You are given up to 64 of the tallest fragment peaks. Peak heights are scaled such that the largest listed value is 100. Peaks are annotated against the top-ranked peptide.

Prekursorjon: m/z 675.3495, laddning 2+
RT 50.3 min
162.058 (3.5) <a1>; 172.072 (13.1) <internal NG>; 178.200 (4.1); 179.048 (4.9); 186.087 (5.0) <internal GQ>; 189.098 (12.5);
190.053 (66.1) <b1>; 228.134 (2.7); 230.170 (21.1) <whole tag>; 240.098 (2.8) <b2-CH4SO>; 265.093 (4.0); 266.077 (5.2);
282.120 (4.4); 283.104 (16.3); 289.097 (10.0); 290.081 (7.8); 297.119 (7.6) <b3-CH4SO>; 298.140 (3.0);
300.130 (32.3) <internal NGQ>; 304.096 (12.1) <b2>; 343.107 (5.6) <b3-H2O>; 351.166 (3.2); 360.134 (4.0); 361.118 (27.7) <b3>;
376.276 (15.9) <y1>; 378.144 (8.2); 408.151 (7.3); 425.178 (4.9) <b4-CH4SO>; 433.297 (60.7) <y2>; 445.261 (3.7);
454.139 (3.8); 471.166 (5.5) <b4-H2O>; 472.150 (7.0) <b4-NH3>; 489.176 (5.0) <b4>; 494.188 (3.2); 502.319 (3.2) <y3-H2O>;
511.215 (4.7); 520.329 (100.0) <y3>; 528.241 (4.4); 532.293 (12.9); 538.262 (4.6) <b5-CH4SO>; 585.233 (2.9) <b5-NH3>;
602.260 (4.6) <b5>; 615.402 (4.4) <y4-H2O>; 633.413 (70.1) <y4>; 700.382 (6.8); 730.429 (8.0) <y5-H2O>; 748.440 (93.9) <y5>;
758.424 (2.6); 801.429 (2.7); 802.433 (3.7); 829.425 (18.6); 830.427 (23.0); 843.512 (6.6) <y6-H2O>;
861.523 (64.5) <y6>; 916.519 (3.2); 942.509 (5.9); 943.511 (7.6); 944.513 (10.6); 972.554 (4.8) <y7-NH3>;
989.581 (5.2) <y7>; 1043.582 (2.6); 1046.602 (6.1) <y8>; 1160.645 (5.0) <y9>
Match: [+42.0106]-M[+15.9949]NGQLDLSGK[+229.1629] - firm, 99%
Elemental formula: C53[13C]4H97N14[15N]O20S; Matched intensity: 76%; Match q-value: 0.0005; Protein: TFG protein (Tfg, Q9Z1A1); Position in protein: 1-10; Residues whose order the peaks leave open: none

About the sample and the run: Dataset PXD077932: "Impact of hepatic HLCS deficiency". This one is from Mus musculus. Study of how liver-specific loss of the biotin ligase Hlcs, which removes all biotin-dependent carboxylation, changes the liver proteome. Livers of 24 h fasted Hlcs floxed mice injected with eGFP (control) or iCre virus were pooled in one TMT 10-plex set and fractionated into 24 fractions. The sample: run type: fraction series; material: liver; genotype: Hlcs floxed; time: 24 h fasted; tmt mix: eGFP-injected control and iCre-injected Hlcs liver knockout; fraction: 22. The sample was digested using trypsin. Instrument: Orbitrap Fusion Lumos; fragmentation: HCD.